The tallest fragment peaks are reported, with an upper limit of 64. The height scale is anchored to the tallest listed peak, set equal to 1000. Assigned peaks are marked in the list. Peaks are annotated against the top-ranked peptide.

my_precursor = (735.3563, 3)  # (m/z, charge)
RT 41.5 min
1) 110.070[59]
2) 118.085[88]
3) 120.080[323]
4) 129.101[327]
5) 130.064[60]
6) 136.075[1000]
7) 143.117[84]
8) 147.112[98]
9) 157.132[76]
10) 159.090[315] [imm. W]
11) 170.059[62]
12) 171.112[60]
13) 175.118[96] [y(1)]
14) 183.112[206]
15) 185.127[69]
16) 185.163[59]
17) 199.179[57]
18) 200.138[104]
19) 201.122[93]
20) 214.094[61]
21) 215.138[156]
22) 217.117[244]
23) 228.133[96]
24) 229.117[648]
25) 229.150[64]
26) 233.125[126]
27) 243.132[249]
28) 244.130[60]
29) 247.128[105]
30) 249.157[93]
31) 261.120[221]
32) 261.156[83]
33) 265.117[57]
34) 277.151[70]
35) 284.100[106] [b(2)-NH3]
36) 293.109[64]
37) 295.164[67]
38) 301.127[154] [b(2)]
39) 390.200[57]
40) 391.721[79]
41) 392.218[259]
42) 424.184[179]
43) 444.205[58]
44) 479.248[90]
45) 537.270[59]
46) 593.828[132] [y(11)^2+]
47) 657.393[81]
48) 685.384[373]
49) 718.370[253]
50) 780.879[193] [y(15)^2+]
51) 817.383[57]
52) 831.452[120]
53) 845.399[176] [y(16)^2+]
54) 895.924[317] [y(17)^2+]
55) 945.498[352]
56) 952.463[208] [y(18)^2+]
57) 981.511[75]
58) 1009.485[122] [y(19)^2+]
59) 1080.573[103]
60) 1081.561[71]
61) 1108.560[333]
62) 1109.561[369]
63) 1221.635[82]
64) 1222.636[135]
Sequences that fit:
- WNITEGSDDERIDAAIAATR 0.90
Modifications: none; Bonds covered: 7 of 19; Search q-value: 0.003; Specificity: one end was not made by the enzyme

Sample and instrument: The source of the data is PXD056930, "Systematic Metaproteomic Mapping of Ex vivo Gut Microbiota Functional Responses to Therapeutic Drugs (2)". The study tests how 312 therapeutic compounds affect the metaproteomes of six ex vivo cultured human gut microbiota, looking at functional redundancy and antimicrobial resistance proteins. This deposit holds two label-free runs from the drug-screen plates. Recorded for this sample: organism: human gut metagenome; material: feces (ex vivo cultured gut microbiota). The digesting enzyme was trypsin. Instrument = Orbitrap Exploris 480; fragmentation = HCD.